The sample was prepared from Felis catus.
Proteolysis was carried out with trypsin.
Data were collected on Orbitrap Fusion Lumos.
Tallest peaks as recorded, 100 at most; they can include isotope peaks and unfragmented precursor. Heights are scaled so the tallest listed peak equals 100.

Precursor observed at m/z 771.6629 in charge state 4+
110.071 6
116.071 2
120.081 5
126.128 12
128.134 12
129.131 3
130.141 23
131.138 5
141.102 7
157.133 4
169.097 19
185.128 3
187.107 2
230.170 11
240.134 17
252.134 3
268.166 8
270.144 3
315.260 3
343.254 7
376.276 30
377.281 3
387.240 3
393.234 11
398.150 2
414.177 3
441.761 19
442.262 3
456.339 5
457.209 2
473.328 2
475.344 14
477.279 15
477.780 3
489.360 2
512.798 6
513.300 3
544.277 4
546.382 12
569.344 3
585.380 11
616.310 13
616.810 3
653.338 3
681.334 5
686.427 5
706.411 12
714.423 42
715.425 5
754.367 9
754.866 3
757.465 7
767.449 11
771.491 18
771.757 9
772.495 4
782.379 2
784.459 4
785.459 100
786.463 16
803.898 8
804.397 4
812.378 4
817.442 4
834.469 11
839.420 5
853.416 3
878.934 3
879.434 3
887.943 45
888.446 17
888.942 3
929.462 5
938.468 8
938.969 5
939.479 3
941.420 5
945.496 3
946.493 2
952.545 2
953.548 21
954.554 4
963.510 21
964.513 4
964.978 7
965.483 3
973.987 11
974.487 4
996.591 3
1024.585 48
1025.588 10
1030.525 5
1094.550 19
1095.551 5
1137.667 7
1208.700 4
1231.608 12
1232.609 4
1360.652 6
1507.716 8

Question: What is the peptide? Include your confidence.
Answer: (+229.16)-IIEEAPAAIATPAVFEHMEQC(+57.02)AVK(+229.16), 0.99

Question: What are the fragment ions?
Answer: {"785.459": "b5", "1024.585": "b8", "887.943": "y13^2+", "714.423": "b4", "376.276": "y1", "130.141": "reporter ion", "953.548": "b7", "963.510": "y6", "169.097": "AP internal", "1094.550": "y7", "888.446": "y13^2+ 13C", "240.134": "APA internal", "786.463": "b5 13C", "475.344": "y2", "616.310": "y8^2+", "706.411": "y4", "1231.608": "y8", "546.382": "y3", "126.128": "reporter ion", "128.134": "reporter ion", "230.170": "tag ion", "585.380": "b3", "767.449": "b5-H2O", "834.469": "y5", "973.987": "y15^2+", "1025.588": "b8 13C", "754.367": "y10^2+", "268.166": "PAV internal", "938.468": "y14^2+", "1507.716": "y10", "803.898": "y11^2+", "964.978": "y15-H2O^2+", "141.102": "AP-CO internal", "343.254": "b1", "1137.667": "b9", "757.465": "a5", "110.071": "immonium H", "1360.652": "y9", "715.425": "b4 13C", "456.339": "b2", "839.420": "y12^2+", "686.427": "a4", "131.138": "reporter ion", "929.462": "y14-H2O^2+", "938.969": "y14^2+ 13C", "1095.551": "y7 13C", "681.334": "PAVFEH internal", "120.081": "immonium F", "1030.525": "y16^2+", "964.513": "y6 13C", "954.554": "b7 13C", "1232.609": "y8 13C", "157.133": "AI-CO internal", "974.487": "y15^2+ 13C", "817.442": "y5-NH3", "1208.700": "b10", "804.397": "y11^2+ 13C", "544.277": "PAVFE internal", "888.942": "y13^2+ 13C2", "616.810": "y8^2+ 13C", "414.177": "FEH internal", "315.260": "a1", "129.131": "reporter ion", "754.866": "y10^2+ 13C", "270.144": "ATP internal", "185.128": "AI internal", "939.479": "y14^2+ 13C2", "965.483": "y15-H2O^2+ 13C", "252.134": "ATP-H2O internal", "879.434": "y13-H2O^2+ 13C", "996.591": "a8", "878.934": "y13-H2O^2+", "945.496": "y6-H2O", "377.281": "y1 13C", "946.493": "y6-H2O 13C", "398.150": "EHM internal"}

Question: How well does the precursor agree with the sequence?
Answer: The theoretical m/z is 771.6632, which gives an error of -0.4 ppm.